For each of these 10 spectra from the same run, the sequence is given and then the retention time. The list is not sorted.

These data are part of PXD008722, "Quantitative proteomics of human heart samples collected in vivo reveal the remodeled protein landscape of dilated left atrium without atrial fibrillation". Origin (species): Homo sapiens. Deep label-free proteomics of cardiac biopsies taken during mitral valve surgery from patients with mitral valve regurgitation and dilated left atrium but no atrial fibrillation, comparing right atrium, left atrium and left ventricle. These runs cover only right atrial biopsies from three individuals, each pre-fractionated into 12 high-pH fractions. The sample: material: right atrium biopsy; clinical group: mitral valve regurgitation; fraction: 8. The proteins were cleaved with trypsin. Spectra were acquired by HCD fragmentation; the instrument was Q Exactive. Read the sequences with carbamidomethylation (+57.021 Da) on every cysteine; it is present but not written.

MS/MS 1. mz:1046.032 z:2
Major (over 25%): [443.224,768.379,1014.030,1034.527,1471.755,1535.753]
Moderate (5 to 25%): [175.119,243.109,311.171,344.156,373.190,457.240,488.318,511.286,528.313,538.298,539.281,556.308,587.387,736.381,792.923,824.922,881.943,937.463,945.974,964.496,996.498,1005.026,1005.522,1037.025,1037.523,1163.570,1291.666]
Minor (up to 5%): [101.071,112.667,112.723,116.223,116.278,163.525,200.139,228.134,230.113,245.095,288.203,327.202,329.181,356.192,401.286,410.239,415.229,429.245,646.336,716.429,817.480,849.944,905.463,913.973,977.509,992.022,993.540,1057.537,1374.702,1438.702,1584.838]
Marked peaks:
175.119: y1
288.203: y2
401.286: y3
488.318: y4
587.387: y5
716.429: y6
817.480: y7
977.509: y8
1034.527: y9
1163.570: y10
1291.666: y11
646.336: y11²⁺
1438.702: y12
1535.753: y13
768.379: y13²⁺
824.922: y14²⁺
881.943: y15²⁺
945.974: y16²⁺
996.498: y17²⁺
329.181: b3
443.224: b4
556.308: b5
1057.537: b9
1374.702: y12-CH4SO
1471.755: y13-CH4SO
736.381: y13-CH4SO²⁺
1584.838: y14-CH4SO
792.923: y14-CH4SO²⁺
849.944: y15-CH4SO²⁺
913.973: y16-CH4SO²⁺
937.463: y16-NH3²⁺
964.496: y17-CH4SO²⁺
311.171: b3-H2O
538.298: b5-H2O
539.281: b5-NH3
993.540: b9-CH4SO
415.229: a4
528.313: a5
1014.030: precursor-CH4SO²⁺
1037.025: precursor-H2O²⁺
1037.523: precursor-NH3²⁺
200.139: int NL-CO
228.134: int NL
230.113: int TQ
243.109: int QN
245.095: int PM(ox)
344.156: int TQN
356.192: int QNL
373.190: int PM(ox)K
457.240: int TQNL
101.071: immonium Q
Best hit: VTQNLPM(ox)KEGCTEVSLLR
How sure: near certain
Eluted at 31.5 min

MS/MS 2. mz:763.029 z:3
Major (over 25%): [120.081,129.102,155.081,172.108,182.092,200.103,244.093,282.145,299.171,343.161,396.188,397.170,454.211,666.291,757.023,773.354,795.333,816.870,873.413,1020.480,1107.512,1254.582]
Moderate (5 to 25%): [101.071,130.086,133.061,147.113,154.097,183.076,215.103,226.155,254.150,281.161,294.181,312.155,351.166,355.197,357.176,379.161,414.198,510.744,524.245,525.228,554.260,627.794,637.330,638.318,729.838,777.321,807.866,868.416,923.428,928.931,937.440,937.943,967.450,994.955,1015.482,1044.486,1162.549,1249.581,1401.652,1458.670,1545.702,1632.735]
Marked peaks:
147.113: y1
294.181: y2
454.211: y3
666.291: y5
795.333: y6
923.428: y7
1020.480: y8
510.744: y8²⁺
1107.512: y9
554.260: y9²⁺
1254.582: y10
627.794: y10²⁺
1401.652: y11
1458.670: y12
729.838: y12²⁺
1545.702: y13
773.354: y13²⁺
1632.735: y14
816.870: y14²⁺
873.413: y15²⁺
937.440: y16²⁺
994.955: y17²⁺
1044.486: y18²⁺
200.103: b2
299.171: b3
414.198: b4
129.102: y1-H2O
130.086: y1-NH3
777.321: y6-H2O
807.866: y14-H2O²⁺
928.931: y16-NH3²⁺
182.092: b2-H2O
183.076: b2-NH3
281.161: b3-H2O
282.145: b3-NH3
396.188: b4-H2O
397.170: b4-NH3
524.245: b5-H2O
525.228: b5-NH3
637.330: b6-H2O
638.318: b6-NH3
868.416: b9-H2O
1015.482: b10-H2O
1162.549: b11-H2O
1249.581: b12-H2O
101.071: a1
172.108: a2
757.023: precursor-H2O³⁺
215.103: int VD
226.155: int PK
244.093: int DQ
343.161: int VDQ
355.197: int PKE
357.176: int DQI
379.161: int SSGF
120.081: immonium F
937.943: y16²⁺+i
Best hit: QAVDQISSGFFSPKEPDCFK
How sure: near certain
Eluted at 46.6 min

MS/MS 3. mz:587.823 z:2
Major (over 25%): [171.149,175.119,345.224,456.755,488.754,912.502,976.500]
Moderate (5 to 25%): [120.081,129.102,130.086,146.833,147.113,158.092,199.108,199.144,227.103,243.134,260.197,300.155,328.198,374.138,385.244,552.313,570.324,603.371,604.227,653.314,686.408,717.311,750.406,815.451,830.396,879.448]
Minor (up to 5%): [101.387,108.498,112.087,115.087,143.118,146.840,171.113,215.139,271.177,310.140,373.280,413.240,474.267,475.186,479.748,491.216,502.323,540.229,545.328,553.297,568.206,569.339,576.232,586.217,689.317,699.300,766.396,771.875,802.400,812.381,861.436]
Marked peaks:
147.113: y1
260.197: y2
373.280: y3
502.323: y4
603.371: y5
750.406: y6
879.448: y7
976.500: y8
488.754: y8²⁺
199.144: b2
129.102: y1-H2O
130.086: y1-NH3
686.408: y6-CH4SO
815.451: y7-CH4SO
861.436: y7-H2O
912.502: y8-CH4SO
456.755: y8-CH4SO²⁺
479.748: y8-H2O²⁺
171.149: a2
199.108: int PE-CO
215.139: int EI-CO
227.103: int PE
243.134: int EI
374.138: int PEM(ox)
475.186: int PEM(ox)T
491.216: int M(ox)TEI
604.227: int PEM(ox)TE
717.311: int PEM(ox)TEI
Best hit: VVPEM(ox)TEILK
How sure: near certain
Eluted at 27.1 min

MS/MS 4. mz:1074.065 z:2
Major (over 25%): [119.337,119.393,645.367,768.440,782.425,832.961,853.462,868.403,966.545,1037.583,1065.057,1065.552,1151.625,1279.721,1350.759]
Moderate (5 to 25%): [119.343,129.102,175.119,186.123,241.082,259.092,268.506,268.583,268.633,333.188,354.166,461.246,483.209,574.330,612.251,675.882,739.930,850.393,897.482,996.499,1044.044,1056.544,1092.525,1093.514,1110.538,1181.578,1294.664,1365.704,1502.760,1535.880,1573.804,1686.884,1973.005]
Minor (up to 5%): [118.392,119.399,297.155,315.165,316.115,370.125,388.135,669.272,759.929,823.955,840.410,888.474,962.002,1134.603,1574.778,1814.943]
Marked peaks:
175.119: y1
333.188: y3
461.246: y4
574.330: y5
645.367: y6
782.425: y7
853.462: y8
966.545: y9
1037.583: y10
1151.625: y11
1279.721: y12
1350.759: y13
675.882: y13²⁺
739.930: y14²⁺
1535.880: y15
768.440: y15²⁺
832.961: y16²⁺
897.482: y17²⁺
962.002: y18²⁺
354.166: b3
483.209: b4
612.251: b5
669.272: b6
868.403: b8
996.499: b9
1110.538: b10
1181.578: b11
1294.664: b12
1365.704: b13
1502.760: b14
1573.804: b15
1686.884: b16
1814.943: b17
1973.005: b19
1134.603: y11-NH3
759.929: y15-NH3²⁺
823.955: y16-H2O²⁺
888.474: y17-H2O²⁺
850.393: b8-H2O
1092.525: b10-H2O
1093.514: b10-NH3
840.410: a8
1065.057: precursor-H2O²⁺
1065.552: precursor-NH3²⁺
186.123: int GK
241.082: int EE-H2O
259.092: int EE
297.155: int EGK-H2O
315.165: int EGK
316.115: int EEG
370.125: int EEE-H2O
388.135: int EEE
Best hit: (pyro)-QLEEEGKAKNALAHALQSAR
How sure: near certain
Eluted at 43.7 min

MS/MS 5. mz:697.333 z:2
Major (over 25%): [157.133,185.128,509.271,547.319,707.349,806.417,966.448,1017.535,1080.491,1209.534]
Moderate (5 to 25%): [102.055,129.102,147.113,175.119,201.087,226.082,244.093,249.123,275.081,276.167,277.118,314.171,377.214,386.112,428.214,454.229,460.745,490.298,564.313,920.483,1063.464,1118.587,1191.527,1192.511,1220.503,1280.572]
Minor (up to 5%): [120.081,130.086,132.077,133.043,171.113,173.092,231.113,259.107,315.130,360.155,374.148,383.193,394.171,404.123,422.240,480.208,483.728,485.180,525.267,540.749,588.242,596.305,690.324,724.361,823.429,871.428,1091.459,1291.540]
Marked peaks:
175.119: y1
276.167: y2
377.214: y3
490.298: y4
547.319: y5
707.349: y6
806.417: y7
966.448: y8
483.728: y8²⁺
1080.491: y9
540.749: y9²⁺
1209.534: y10
1280.572: y11
185.128: b2
314.171: b3
428.214: b4
588.242: b5
690.324: y6-NH3
1063.464: y9-NH3
1191.527: y10-H2O
1192.511: y10-NH3
157.133: a2
171.113: int GL
173.092: int AE-CO
201.087: int AE
226.082: int EN-H2O
244.093: int EN
275.081: int NC
315.130: int AEN
374.148: int NCV
386.112: int ENC-H2O
404.123: int ENC
102.055: immonium E
133.043: immonium C(cam)
Best hit: LAENCVCGLTTR
How sure: near certain
Eluted at 26.0 min

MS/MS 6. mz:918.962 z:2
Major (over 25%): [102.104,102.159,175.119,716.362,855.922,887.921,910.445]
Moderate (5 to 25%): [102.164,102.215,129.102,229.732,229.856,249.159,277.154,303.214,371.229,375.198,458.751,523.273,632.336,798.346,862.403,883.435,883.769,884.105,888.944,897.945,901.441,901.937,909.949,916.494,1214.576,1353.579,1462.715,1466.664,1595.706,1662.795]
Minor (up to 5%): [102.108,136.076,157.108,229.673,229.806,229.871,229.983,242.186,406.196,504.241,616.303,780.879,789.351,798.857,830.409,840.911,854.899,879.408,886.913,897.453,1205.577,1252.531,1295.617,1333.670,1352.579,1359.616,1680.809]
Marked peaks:
175.119: y1
375.198: y3
504.241: y4
632.336: y5
916.494: y7
458.751: y7²⁺
523.273: y8²⁺
616.303: y10²⁺
716.362: y12²⁺
780.879: y13²⁺
277.154: b2
406.196: b3
1205.577: b10
1333.670: b11
1462.715: b12
1662.795: b14
157.108: y1-H2O
1214.576: y10-NH3
249.159: a2
909.949: precursor-H2O²⁺
910.445: precursor-NH3²⁺
136.076: immonium Y
Best hit: YLESLGEEQRKEAER
How sure: near certain
Eluted at 19.9 min

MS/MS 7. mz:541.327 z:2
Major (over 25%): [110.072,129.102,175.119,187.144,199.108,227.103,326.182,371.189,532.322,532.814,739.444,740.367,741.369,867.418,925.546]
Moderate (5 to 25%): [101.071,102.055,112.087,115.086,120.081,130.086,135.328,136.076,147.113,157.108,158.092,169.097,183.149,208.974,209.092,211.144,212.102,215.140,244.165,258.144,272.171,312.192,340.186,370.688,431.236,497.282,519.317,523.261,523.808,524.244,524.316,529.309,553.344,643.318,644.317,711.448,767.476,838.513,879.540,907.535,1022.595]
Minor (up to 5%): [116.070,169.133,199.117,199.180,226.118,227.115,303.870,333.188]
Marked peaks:
175.119: y1
553.344: y5
767.476: y7
838.513: y8
925.546: y9
529.309: b5
739.444: b7
907.535: b9
157.108: y1-H2O
158.092: y1-NH3
326.182: y3-NH3
227.115: b2-NH3
711.448: a7
879.540: a9
532.322: precursor-H2O²⁺
532.814: precursor-NH3²⁺
312.192: int TLP
112.087: immonium R-NH3
Best hit: RSATLPLPAR
How sure: near certain
Eluted at 21.0 min

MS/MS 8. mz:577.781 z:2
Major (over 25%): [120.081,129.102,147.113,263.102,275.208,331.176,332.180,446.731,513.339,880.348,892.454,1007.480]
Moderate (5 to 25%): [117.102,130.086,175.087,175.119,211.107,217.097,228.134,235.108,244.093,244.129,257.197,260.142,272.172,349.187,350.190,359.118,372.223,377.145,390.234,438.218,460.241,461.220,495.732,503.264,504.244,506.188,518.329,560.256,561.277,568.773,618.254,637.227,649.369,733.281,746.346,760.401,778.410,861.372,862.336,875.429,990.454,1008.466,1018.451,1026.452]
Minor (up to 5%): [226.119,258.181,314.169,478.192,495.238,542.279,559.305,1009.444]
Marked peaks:
147.113: y1
275.208: y2
390.234: y3
518.329: y4
649.369: y5
778.410: y6
892.454: y7
446.731: y7²⁺
1007.480: y8
504.244: y8²⁺
263.102: b2
377.145: b3
506.188: b4
637.227: b5
880.348: b7
129.102: y1-H2O
130.086: y1-NH3
257.197: y2-H2O
258.181: y2-NH3
372.223: y3-H2O
760.401: y6-H2O
875.429: y7-NH3
438.218: y7-NH3²⁺
495.238: y8-H2O²⁺
495.732: y8-NH3²⁺
862.336: b7-H2O
235.108: a2
478.192: a4
568.773: precursor-H2O²⁺
244.093: int NE
244.129: int KD
260.142: int MK
359.118: int DNE
503.264: int MKDK
120.081: immonium F
Best hit: FDNEMKDKK
How sure: near certain
Eluted at 6.0 min

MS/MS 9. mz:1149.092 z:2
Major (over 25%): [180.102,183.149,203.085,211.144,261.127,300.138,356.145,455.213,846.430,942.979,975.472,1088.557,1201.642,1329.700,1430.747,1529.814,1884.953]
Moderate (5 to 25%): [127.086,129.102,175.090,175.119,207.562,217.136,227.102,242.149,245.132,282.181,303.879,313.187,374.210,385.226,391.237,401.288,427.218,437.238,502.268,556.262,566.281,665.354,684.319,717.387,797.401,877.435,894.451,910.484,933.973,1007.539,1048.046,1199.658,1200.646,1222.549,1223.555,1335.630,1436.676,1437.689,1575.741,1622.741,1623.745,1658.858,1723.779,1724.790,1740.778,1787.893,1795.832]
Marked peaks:
175.119: y1
401.288: y3
717.387: y6
846.430: y7
975.472: y8
1088.557: y9
1201.642: y10
1329.700: y11
665.354: y11²⁺
1430.747: y12
1529.814: y13
1658.858: y14
1787.893: y15
894.451: y15²⁺
1884.953: y16
942.979: y16²⁺
1048.046: y18²⁺
203.085: b2
300.138: b3
933.973: y16-H2O²⁺
175.090: a2
183.149: int PL-CO
211.144: int PL
227.102: int PE
242.149: int QI
356.145: int PEE
437.238: int PLPE
455.213: int PEEV
556.262: int PEEVT
566.281: int PLPEE
684.319: int PEEVTQ
Best hit: AMPLPEEVTQILEENSDLIR
How sure: near certain
Eluted at 58.1 min

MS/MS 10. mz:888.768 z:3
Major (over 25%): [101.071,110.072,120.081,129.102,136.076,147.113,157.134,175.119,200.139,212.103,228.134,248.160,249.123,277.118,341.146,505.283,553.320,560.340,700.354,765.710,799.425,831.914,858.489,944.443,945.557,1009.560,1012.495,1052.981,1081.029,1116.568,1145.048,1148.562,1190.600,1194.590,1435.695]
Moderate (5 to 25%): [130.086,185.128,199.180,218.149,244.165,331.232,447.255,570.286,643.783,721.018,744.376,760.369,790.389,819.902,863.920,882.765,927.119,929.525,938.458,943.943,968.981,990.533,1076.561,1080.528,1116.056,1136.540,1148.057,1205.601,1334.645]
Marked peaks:
147.113: y1
248.160: y2
447.255: y4
560.340: y5
790.389: y7
968.981: y17²⁺
1012.495: y18²⁺
1081.029: y19²⁺
1194.590: y21²⁺
277.118: b2
1052.981: b18²⁺
1145.048: b20²⁺
129.102: y1-H2O
130.086: y1-NH3
249.123: a2
882.765: precursor-H2O³⁺
101.071: immonium Q
110.072: immonium H
120.081: immonium F
136.076: immonium Y
Best hit: FEVQHSEGYRQISALEDDLAQTK
How sure: near certain
Eluted at 48.1 min